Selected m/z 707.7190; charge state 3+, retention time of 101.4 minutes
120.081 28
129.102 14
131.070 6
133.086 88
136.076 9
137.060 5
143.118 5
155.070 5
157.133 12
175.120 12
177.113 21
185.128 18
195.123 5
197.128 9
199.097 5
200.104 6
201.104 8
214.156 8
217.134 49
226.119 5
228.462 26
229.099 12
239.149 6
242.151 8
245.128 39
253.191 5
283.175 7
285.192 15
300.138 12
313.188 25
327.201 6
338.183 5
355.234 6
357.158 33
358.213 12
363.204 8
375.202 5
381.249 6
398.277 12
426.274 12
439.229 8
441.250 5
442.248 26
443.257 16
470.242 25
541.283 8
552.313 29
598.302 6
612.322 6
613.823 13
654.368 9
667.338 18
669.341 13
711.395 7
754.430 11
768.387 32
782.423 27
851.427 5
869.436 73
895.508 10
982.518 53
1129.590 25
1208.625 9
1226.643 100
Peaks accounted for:
* 120.081 = imm. F
* 136.076 = imm. Y
* 157.133 = a_2
* 175.120 = y_1
* 185.128 = b_2
* 200.104 = internal AAG
* 201.104 = internal PM-28
* 217.134 = internal PF-28
* 229.099 = internal PM
* 242.151 = internal AGL
* 245.128 = internal PF
* 285.192 = a_4
* 300.138 = internal PMA
* 313.188 = b_4
* 338.183 = y_2
* 357.158 = internal PMAG
* 358.213 = internal IPF
* 398.277 = a_5
* 426.274 = b_5
* 439.229 = y_3
* 470.242 = internal PMAGI
* 552.313 = y_4
* 613.823 = y_10^2+
* 654.368 = b_7
* 667.338 = y_5
* 754.430 = a_9
* 768.387 = y_6
* 782.423 = b_9
* 851.427 = y_7-18
* 869.436 = y_7
* 895.508 = b_10
* 982.518 = y_8
* 1129.590 = y_9
* 1208.625 = y_10-18
* 1226.643 = y_10
First choice: IAAGLPMAGIPFLTTDLTYR, 0.99
Modified residues: none
Error: +0.6 ppm
Explained intensity: 70%
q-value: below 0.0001
Source protein: Transmembrane protein 126A (TMEM126A, Q9H061)
Protein's organism: Homo sapiens

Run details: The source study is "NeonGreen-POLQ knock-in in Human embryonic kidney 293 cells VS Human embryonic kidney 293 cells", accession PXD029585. Organism of origin: Homo sapiens. The proteins had been digested by trypsin. Tandem mass spectra were obtained on Orbitrap Exploris 480 by means of HCD fragmentation.